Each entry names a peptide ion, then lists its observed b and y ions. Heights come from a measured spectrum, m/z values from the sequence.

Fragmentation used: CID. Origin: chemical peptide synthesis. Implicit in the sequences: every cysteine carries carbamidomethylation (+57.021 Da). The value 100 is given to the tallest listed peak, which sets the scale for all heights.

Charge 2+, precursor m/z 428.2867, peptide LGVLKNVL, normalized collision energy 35
- productMz = 132.102; rel_int = 24; ann = y1
- productMz = 171.113; rel_int = 15; ann = b2
- productMz = 231.170; rel_int = 3; ann = y2
- productMz = 270.181; rel_int = 31; ann = b3
- productMz = 313.205; rel_int = 5; ann = b6(2+)
- productMz = 343.234; rel_int = 37; ann = y6(2+)
- productMz = 345.213; rel_int = 2; ann = y3
- productMz = 362.739; rel_int = 86; ann = b7(2+)
- productMz = 371.745; rel_int = 12; ann = y7(2+)
- productMz = 383.265; rel_int = 22; ann = b4
- productMz = 473.308; rel_int = 41; ann = y4
- productMz = 511.360; rel_int = 4; ann = b5
- productMz = 586.392; rel_int = 78; ann = y5
- productMz = 625.403; rel_int = 10; ann = b6
- productMz = 685.461; rel_int = 32; ann = y6
- productMz = 724.472; rel_int = 100; ann = b7
- productMz = 742.482; rel_int = 31; ann = y7

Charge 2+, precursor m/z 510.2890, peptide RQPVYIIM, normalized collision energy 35
- productMz = 150.058; rel_int = 4; ann = y1
- productMz = 263.142; rel_int = 11; ann = y2
- productMz = 285.167; rel_int = 2; ann = b2
- productMz = 376.226; rel_int = 2; ann = y3
- productMz = 379.221; rel_int = 21; ann = b6(2+)
- productMz = 435.763; rel_int = 100; ann = b7(2+)
- productMz = 481.288; rel_int = 15; ann = b4
- productMz = 539.290; rel_int = 6; ann = y4
- productMz = 644.352; rel_int = 5; ann = b5
- productMz = 735.411; rel_int = 2; ann = y6
- productMz = 757.436; rel_int = 34; ann = b6
- productMz = 870.520; rel_int = 24; ann = b7

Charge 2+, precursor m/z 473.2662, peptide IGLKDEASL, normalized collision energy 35
- productMz = 171.113; rel_int = 9; ann = b2
- productMz = 219.134; rel_int = 48; ann = y2
- productMz = 284.197; rel_int = 4; ann = b3
- productMz = 290.171; rel_int = 4; ann = y3
- productMz = 328.684; rel_int = 1; ann = b6(2+)
- productMz = 364.203; rel_int = 4; ann = b7(2+)
- productMz = 388.213; rel_int = 5; ann = y7(2+)
- productMz = 407.719; rel_int = 50; ann = b8(2+)
- productMz = 412.292; rel_int = 4; ann = b4
- productMz = 416.724; rel_int = 5; ann = y8(2+)
- productMz = 419.214; rel_int = 5; ann = y4
- productMz = 527.319; rel_int = 9; ann = b5
- productMz = 534.241; rel_int = 6; ann = y5
- productMz = 656.361; rel_int = 11; ann = b6
- productMz = 662.336; rel_int = 20; ann = y6
- productMz = 727.398; rel_int = 88; ann = b7
- productMz = 775.420; rel_int = 26; ann = y7
- productMz = 814.430; rel_int = 100; ann = b8
- productMz = 832.441; rel_int = 33; ann = y8

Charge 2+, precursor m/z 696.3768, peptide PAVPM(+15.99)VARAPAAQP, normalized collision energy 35
- productMz = 268.166; rel_int = 9; ann = b3
- productMz = 455.252; rel_int = 2; ann = b9(2+)
- productMz = 483.256; rel_int = 8; ann = y5
- productMz = 512.254; rel_int = 2; ann = b5
- productMz = 539.297; rel_int = 2; ann = b11(2+)
- productMz = 554.293; rel_int = 11; ann = y6
- productMz = 562.798; rel_int = 100; ann = y11(2+)
- productMz = 574.816; rel_int = 1; ann = b12(2+)
- productMz = 611.322; rel_int = 5; ann = b6
- productMz = 612.332; rel_int = 14; ann = y12(2+)
- productMz = 638.845; rel_int = 3; ann = b13(2+)
- productMz = 647.850; rel_int = 3; ann = y13(2+)
- productMz = 682.359; rel_int = 4; ann = b7
- productMz = 710.394; rel_int = 6; ann = y7
- productMz = 781.432; rel_int = 7; ann = y8
- productMz = 838.460; rel_int = 7; ann = b8
- productMz = 880.500; rel_int = 3; ann = y9
- productMz = 909.497; rel_int = 17; ann = b9
- productMz = 1027.535; rel_int = 1; ann = y10
- productMz = 1077.587; rel_int = 4; ann = b11
- productMz = 1124.588; rel_int = 42; ann = y11
- productMz = 1223.656; rel_int = 2; ann = y12

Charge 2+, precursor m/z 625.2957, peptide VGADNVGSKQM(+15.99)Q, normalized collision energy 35
- productMz = 294.112; rel_int = 5; ann = y2
- productMz = 343.161; rel_int = 10; ann = b4
- productMz = 422.170; rel_int = 5; ann = y3
- productMz = 454.219; rel_int = 1; ann = y8(2+)
- productMz = 457.204; rel_int = 7; ann = b5
- productMz = 511.732; rel_int = 14; ann = y9(2+)
- productMz = 547.251; rel_int = 4; ann = y10(2+)
- productMz = 550.265; rel_int = 11; ann = y4
- productMz = 552.261; rel_int = 17; ann = b11(2+)
- productMz = 556.273; rel_int = 19; ann = b6
- productMz = 575.761; rel_int = 5; ann = y11(2+)
- productMz = 613.294; rel_int = 2; ann = b7
- productMz = 637.297; rel_int = 10; ann = y5
- productMz = 694.319; rel_int = 100; ann = y6
- productMz = 700.326; rel_int = 2; ann = b8
- productMz = 793.387; rel_int = 14; ann = y7
- productMz = 828.421; rel_int = 7; ann = b9
- productMz = 907.430; rel_int = 16; ann = y8
- productMz = 956.480; rel_int = 9; ann = b10
- productMz = 1022.457; rel_int = 3; ann = y9
- productMz = 1103.515; rel_int = 12; ann = b11